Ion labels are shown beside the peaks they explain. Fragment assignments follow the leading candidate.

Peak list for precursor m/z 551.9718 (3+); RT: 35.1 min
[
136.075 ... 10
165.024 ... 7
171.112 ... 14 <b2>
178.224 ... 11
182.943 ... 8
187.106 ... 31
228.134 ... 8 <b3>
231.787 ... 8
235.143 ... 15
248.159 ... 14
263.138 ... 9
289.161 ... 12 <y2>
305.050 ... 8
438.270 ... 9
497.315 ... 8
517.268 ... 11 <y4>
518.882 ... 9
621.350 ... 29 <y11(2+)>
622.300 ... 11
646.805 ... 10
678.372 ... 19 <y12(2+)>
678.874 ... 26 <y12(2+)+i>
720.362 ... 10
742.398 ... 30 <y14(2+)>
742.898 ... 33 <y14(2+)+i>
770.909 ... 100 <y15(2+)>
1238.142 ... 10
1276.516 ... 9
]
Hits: {"IGGANGIGRLDIVENR": "fairly confident"}
Modified residues: none
Precursor error: -1.4 ppm
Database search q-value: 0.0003
Observed mass: 1652.894 Da
Stretches of unproven order: G6-I12, V13-E14, N15-R16

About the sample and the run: The proteins had been digested by trypsin. The fragmentation method was HCD, and the measurements were made on Orbitrap Fusion Lumos.